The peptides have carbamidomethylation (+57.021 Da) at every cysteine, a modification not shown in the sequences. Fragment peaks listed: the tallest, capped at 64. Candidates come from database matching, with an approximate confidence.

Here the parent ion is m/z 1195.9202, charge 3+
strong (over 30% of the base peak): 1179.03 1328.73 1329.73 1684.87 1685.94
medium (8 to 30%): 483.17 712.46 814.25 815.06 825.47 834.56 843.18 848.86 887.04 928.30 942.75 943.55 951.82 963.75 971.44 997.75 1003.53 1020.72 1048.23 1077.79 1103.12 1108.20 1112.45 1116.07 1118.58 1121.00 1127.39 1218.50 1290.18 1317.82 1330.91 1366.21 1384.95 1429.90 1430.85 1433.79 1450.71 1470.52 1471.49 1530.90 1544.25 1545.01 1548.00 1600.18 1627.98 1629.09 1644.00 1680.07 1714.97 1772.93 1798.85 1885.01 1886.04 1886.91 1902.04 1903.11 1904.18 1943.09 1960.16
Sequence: QTAAQFGDFHVMVNNAGLGPTTPIDTITEEQFK[Label:13C(6)15N(2)]
Certainty: good
Alternative assignments: none
Molecular formula: C152[13C]6H241N39[15N]2O52S; Monoisotopic mass: 3584.7337 Da; Error: +1.4 ppm; Share of listed intensity explained: 44%; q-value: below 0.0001; Organism: Staphylococcus aureus; Neutral mass: 3584.739 Da; Order not shown by the fragments: Q1-Q5, G7-M12, G17-L18, P23-I24, T26-K33
Peak annotations: {"1328.73": "y11+", "1684.87": "y15+", "1329.73": "y11+ iso1", "1685.94": "y15+ iso1", "843.18": "y15++", "1429.90": "y12+", "1544.25": "y28++", "1003.53": "y8+", "951.82": "b18++", "1627.98": "y14+", "1470.52": "y27++", "1118.58": "y9+", "1020.72": "y19++", "1077.79": "y20++", "1903.11": "b18+ iso1", "1530.90": "y13+", "1902.04": "b18+", "928.30": "y17++", "483.17": "b5-NH3+", "1127.39": "y21++", "1430.85": "y12+ iso1", "963.75": "y18++"}

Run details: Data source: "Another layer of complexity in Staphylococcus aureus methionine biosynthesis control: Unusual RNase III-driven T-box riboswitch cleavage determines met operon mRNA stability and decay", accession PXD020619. Derived from Staphylococcus aureus subsp. aureus str. Newman. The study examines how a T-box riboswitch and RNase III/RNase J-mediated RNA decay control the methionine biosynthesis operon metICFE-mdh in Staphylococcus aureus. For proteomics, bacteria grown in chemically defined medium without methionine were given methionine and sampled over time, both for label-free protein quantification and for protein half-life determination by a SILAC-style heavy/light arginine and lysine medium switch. Proteins were subjected to digestion with trypsin. Ions fragmented via CID. MS2 resolution: low (0.5 m/z tolerance).